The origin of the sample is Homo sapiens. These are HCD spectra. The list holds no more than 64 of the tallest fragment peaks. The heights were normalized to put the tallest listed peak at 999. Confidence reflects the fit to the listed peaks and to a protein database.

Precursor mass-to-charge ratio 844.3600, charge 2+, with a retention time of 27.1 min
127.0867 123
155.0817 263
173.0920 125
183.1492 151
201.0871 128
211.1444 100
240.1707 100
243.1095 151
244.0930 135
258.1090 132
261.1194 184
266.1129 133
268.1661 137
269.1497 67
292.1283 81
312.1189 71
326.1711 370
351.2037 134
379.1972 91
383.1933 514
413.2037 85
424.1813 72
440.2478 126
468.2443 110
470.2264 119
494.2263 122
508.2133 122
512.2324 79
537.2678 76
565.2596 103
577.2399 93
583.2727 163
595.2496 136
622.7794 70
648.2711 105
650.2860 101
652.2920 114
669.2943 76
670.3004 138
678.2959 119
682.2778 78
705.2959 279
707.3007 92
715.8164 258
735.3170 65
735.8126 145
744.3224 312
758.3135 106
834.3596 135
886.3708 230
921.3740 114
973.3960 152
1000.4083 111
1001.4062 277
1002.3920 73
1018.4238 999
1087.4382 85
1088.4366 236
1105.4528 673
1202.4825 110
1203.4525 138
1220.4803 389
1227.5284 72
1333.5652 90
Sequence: AEGPLDSPSEGHSYQN
Certainty: 0.90
Lower-ranked matches: none found
Modified residues: none | Formula: C70H102N20O29 | Monoisotopic mass: 1686.7122 Da | Bonds covered: 11 of 15 | Protein: ADP-ribosylation factor GTPase-activating protein 1 (ARFGAP1, Q8N6T3) | Protein's organism: Homo sapiens | Neutral mass: 1686.705 Da | Order not shown by the fragments: A1-E2, S9-E10, H12-S13, Q15-N16
What each peak is:
  1018.4238 y9
  1105.4528 y10
  383.1933 int. GPLD
  1220.4803 y11
  326.1711 int. PLD
  744.3224 y14^2
  705.2959 y6
  1001.4062 y9-NH3
  155.0817 int. GP
  715.8164 y13^2
  1088.4366 y10-NH3
  261.1194 y2
  583.2727 b6
  243.1095 y2-H2O
  183.1492 int. PL-CO
  735.8126 y14-NH3^2
  1203.4525 y11-NH3
  670.3004 b7
  268.1661 int. GPL
  595.2496 int. PSEGHS
  244.0930 y2-NH3
  258.1090 b3
  201.0871 b2
  440.2478 a5
  173.0920 a2
  127.0867 int. GP-CO
  508.2133 int. PSEGH
  921.3740 y8
  652.2920 b7-H2O
  1000.4083 y9-H2O
  1202.4825 y11-H2O
  468.2443 b5
  648.2711 y5
  565.2596 b6-H2O
  211.1444 int. PL
  707.3007 y13-NH3^2
  1333.5652 y12
  1087.4382 y10-H2O
  413.2037 int. PLDS
  292.1283 int. YQ
  424.1813 y3
  735.3170 y14-H2O^2